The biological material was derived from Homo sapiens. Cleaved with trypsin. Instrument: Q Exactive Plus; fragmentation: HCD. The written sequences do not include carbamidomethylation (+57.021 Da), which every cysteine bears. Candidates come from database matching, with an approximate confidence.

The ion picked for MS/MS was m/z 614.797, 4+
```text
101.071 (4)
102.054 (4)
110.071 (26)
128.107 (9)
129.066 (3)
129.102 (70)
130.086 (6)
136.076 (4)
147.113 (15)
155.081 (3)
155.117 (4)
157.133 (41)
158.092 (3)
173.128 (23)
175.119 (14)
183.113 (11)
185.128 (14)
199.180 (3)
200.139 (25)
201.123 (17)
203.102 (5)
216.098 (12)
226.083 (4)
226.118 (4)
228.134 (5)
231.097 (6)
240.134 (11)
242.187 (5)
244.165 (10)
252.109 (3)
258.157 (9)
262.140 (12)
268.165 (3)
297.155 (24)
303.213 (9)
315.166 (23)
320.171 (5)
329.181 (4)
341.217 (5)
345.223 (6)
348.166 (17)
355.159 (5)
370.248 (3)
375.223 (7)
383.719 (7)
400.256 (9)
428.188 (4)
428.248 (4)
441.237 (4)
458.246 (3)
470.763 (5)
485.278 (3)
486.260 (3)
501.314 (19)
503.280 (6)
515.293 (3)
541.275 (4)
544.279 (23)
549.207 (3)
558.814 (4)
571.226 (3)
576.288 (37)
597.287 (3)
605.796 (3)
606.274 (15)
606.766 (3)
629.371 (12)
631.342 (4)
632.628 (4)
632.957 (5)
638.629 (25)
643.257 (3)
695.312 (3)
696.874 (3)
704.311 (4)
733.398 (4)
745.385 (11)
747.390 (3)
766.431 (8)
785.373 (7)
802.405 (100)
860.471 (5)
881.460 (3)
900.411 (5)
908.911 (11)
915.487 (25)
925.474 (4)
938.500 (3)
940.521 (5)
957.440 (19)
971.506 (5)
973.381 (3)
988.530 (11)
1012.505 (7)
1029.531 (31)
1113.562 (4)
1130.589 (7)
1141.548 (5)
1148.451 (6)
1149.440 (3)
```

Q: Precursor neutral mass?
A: The m/z less the proton mass (1.00728), all multiplied by 4, is 2455.159 Da.

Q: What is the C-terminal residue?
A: R, that is, arginine.

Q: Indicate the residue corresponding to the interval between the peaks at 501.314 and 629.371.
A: Spacing 128.057 -> glutamine (Q), residue mass 128.059.

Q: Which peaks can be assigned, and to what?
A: 175.119: y1; 345.223: y3; 501.314: y5; 629.371: y6; 766.431: y7; 383.719: y7(2+); 881.460: y8; 441.237: y8(2+); 605.796: y11(2+); 908.911: y17(2+); 606.274: y17(3+); 957.440: y18(2+); 638.629: y18(3+); 185.128: b2; 988.530: b10; 1141.548: b22(2+); 158.092: y1-17; 597.287: y11-17(2+); 268.165: b3-18; 157.133: a2; 252.109: int. GGH; 101.071: imm(Q); 102.054: imm(E); 110.071: imm(H)

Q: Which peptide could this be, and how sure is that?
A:
1) AITEKPPGGHEEAEEDHQGVGLR (fairly high)
Looks chimeric with: VTNIGNQQIDK [z=2] - 147.113: y1; 201.123: b2; 262.140: y2; 315.166: b3; 375.223: y3; 428.248: b4; 503.280: y4; 631.342: y5; 745.385: y6; 802.405: y7; 915.487: y8; 1029.531: y9